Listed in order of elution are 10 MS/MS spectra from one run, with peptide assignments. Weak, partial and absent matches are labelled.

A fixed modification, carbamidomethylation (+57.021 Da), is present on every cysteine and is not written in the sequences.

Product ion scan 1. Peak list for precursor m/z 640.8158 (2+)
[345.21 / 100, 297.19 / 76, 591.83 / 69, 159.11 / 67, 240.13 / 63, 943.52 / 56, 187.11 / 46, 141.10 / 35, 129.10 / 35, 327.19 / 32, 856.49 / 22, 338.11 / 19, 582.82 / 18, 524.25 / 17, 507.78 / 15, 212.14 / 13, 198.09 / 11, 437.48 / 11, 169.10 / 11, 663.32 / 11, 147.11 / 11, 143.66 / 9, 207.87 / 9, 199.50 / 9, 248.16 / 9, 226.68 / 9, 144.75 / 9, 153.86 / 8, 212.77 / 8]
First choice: S(ph)VASSQPAKPTK - 99%
Calculated monoisotopic mass: 1279.6173 Da
Intensity explained: 60%
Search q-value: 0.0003
Protein match: Tight junction protein 1 (TJP1, Q07157)
Protein positions: 175-186
Residues whose order the peaks leave open: S1-V2, S5-K9
Annotation: y1-H2O (129.10); y1 (147.11); b2-H3PO4 (169.10); b3-H3PO4 (240.13); y2 (248.16); int PAK (297.19); b3 (338.11); y3 (345.21); y10 2+ (507.78); parent-H3PO4 2+ (591.83); y8 (856.49); y9 (943.52)

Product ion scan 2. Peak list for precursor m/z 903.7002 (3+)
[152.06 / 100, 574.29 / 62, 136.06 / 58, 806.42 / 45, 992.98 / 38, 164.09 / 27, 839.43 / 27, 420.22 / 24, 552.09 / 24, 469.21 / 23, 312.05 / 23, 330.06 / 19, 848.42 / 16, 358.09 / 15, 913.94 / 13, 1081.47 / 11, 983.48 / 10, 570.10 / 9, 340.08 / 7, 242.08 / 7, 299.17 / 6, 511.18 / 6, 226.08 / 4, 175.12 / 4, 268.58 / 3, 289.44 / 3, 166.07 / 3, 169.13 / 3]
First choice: AS(ph)SDGEGTMSRPASVDGSPVS(ph)PSTNR - 45%; or ASS(ph)DGEGTMSRPASVDGSPVS(ph)PSTNR - 45%
Protein match: Insulin receptor substrate 1 (IRS1, P35568)
Protein positions: 328-353
Annotation (first sequence): y1 (175.12); y8-H3PO4 2+ (420.22); y8 2+ (469.21); y5 (574.29); y8-H3PO4 (839.43); y17-H3PO4 2+ (848.42); y18-H3PO4 2+ (913.94); y10-H3PO4 (983.48); y20-H3PO4 2+ (992.98); y10 (1081.47)

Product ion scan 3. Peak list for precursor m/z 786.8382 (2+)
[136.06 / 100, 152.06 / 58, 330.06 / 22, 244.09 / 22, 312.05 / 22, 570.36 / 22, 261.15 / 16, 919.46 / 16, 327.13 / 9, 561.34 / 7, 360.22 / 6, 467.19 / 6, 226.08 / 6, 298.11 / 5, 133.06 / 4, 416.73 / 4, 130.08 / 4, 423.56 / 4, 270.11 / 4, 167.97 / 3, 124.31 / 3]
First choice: DQT(ph)ASAPAT(ph)PLVNK - 45%; or DQTAS(ph)APAT(ph)PLVNK - 45%
Protein match: Cordon-bleu protein-like 1 (COBLL1, Q53SF7)
Protein positions: 252-265
Annotation (first sequence): y1-NH3 (130.08); b2-H2O (226.08); b2 (244.09); y2 (261.15); b3-H3PO4 (327.13); y3 (360.22); y5 (570.36); y8 (919.46)

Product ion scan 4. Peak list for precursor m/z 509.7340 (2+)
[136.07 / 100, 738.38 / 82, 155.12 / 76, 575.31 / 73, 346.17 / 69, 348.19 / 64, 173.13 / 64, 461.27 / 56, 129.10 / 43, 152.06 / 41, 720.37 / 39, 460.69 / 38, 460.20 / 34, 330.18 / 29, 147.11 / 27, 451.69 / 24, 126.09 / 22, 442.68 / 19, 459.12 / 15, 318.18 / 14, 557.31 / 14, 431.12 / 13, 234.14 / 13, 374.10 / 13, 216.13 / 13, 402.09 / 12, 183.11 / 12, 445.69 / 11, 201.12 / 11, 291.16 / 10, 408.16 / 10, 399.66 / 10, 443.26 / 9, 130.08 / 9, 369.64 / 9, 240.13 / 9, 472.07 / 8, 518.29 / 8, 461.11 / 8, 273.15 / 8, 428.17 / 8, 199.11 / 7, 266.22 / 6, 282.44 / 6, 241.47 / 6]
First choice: S(ph)LYNLGGSK - 99%
Calculated monoisotopic mass: 1017.4532 Da
Intensity explained: 49%
Protein match: Keratin, type II cytoskeletal 5 (KRT5, P13647)
Protein positions: 64-72
Residues whose order the peaks leave open: S1-L2
Annotation: y1-H2O (129.10); y1-NH3 (130.08); y1 (147.11); b2-H3PO4 (183.11); y2-H2O (216.13); y2 (234.14); y3-H2O (273.15); y3 (291.16); y4-H2O (330.18); b3-H3PO4 (346.17); y4 (348.19); y5-H2O (443.26); y5 (461.27); y6-H2O (557.31); y6 (575.31); y7-H2O (720.37); y7 (738.38)

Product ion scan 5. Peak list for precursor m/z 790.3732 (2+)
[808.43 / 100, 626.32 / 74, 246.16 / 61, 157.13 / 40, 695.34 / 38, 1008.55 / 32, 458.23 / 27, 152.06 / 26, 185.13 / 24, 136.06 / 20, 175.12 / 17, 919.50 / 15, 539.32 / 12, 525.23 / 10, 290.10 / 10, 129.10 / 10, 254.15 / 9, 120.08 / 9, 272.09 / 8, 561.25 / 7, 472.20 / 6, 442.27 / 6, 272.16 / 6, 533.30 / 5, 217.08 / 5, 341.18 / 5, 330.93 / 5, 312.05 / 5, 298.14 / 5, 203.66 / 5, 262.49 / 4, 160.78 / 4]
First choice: ALSSDSILS(ph)PAPDAR - 99%
Calculated monoisotopic mass: 1578.7291 Da
Intensity explained: 75%
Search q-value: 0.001
Protein match: Mitotic interactor and substrate of PLK1 (MISP, Q8IVT2)
Protein positions: 392-406
Residues whose order the peaks leave open: A1-L2, S4-S6, I7-S9, P10-A11, P12-D13
Annotation: a2 (157.13); y1 (175.12); b2 (185.13); y2 (246.16); b3-H2O (254.15); int SSD-H2O (272.09); b3 (272.16); int SSD (290.10); b4-H2O (341.18); y4 (458.23); b6 (561.25); y6 (626.32); y7-H3PO4 (695.34); y8-H3PO4 (808.43); y10-H3PO4 (1008.55)

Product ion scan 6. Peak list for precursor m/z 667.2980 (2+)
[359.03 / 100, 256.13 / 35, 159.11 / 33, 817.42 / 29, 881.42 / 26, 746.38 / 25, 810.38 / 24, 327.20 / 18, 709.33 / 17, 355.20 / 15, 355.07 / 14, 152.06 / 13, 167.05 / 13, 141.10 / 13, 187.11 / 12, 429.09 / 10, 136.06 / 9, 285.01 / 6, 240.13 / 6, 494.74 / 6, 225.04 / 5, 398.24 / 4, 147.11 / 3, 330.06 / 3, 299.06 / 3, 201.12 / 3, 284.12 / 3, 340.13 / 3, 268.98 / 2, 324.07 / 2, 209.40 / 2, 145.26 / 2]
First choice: SVS(ph)VATGLNM(ox)MK - 55%; or SVS(ph)VATGLNMM(ox)K - 45%
Protein match: BAR/IMD domain-containing adapter protein 2-like 1 (BAIAP2L1, Q9UHR4)
Protein positions: 329-340
Annotation (first sequence): y1 (147.11); a2 (159.11); b2 (187.11); b3-H3PO4 (256.13); b4-H3PO4 (355.20); y6 (709.33); y7-CH4SO (746.38); y7 (810.38); y8-CH4SO (817.42); y8 (881.42)

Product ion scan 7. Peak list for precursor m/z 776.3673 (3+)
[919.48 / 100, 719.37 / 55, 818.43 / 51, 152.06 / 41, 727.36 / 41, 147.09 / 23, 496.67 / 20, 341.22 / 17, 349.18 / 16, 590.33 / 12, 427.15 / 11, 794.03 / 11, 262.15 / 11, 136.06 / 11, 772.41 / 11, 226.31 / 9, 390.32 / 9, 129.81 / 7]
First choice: NS(ph)PNSGQSSALATLTVEQLSSR - 40%; or NSPNSGQSSALAT(ph)LTVEQLSSR - 15%; or NSPNS(ph)GQSSALATLTVEQLSSR - 10%; or NSPNSGQSS(ph)ALATLTVEQLSSR - 10%
Annotation (first sequence): y2 (262.15); y3 (349.18); y5 (590.33); y6 (719.37); y7 (818.43); y8 (919.48)

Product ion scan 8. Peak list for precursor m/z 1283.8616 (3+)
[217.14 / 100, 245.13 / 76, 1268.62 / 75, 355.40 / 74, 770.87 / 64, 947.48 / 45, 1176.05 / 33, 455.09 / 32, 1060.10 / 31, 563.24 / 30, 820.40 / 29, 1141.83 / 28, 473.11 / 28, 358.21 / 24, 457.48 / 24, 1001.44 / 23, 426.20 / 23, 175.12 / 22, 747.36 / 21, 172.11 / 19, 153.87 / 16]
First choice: MLLASTS(ph)SCAS(ph)DDFDQASYVGTNPSHSLLAGESDR - 10%; or MLLASTSS(ph)CAS(ph)DDFDQASYVGTNPSHSLLAGESDR - 10%; or MLLASTS(ph)S(ph)CASDDFDQASYVGTNPSHSLLAGESDR - 10%; or MLLAS(ph)TSSCAS(ph)DDFDQASYVGTNPSHSLLAGESDR - 10%
Annotation (first sequence): y1 (175.12); a2 (217.14); b2 (245.13); b3 (358.21); y5 (563.24); y7 (747.36); y15 2+ (770.87); y16 2+ (820.40); y9 (947.48); y22 2+ (1176.05); y12 (1268.62)

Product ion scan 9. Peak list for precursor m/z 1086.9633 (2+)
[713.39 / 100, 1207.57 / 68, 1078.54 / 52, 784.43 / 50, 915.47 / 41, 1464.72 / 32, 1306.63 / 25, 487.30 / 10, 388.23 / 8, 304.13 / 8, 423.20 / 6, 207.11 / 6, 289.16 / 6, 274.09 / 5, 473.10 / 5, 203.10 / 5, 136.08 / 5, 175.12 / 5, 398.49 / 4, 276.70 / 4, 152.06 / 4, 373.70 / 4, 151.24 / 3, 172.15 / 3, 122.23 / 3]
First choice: AYS(ph)FCGTVEYMAPEVVNR - 95%
Calculated monoisotopic mass: 2171.9057 Da
Intensity explained: 90%
Residues whose order the peaks leave open: A1-C5, G6-T7, P13-E14
Annotation: immonium Y (136.08); y1 (175.12); a2 (207.11); y2 (289.16); b3-H3PO4 (304.13); y3 (388.23); y4 (487.30); y6 (713.39); y7 (784.43); y8 (915.47); y9 (1078.54); y10 (1207.57); y11 (1306.63); y13 (1464.72)

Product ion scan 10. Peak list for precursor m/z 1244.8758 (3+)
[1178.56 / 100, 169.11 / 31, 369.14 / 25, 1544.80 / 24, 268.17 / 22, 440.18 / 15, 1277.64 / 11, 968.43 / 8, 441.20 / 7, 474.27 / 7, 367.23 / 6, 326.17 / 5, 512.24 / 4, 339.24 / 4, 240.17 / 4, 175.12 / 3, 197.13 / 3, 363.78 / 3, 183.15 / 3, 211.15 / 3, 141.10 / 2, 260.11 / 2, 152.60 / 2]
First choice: (pyro)-QEQAPVEDAGPTGANEDDS(ph)DVPAVVPLSEYDAVER - 60%; or (pyro)-QEQAPVEDAGPT(ph)GANEDDSDVPAVVPLSEYDAVER - 30%
Protein match: A-kinase anchor protein 12 (AKAP12, Q02952)
Protein positions: 823-857
Annotation (first sequence): y1 (175.12); int PL-CO (183.15); int PV (197.13); int PL (211.15); int APV (268.17); int PVE (326.17); int VPAV (367.23); b3 (369.14); b4 (440.18); y7 2+ (441.20); y4 (474.27); int PVEDA (512.24); y8 (968.43); y10 (1178.56); y11 (1277.64); y14 (1544.80)

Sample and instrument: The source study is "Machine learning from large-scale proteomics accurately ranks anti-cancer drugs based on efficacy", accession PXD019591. Species sampled: Homo sapiens. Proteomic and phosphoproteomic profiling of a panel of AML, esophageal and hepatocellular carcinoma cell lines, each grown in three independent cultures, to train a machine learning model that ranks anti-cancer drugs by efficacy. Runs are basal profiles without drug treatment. The sample: material: cancer cell line. The peptides come from proteins digested with trypsin. Acquired on Q Exactive Plus.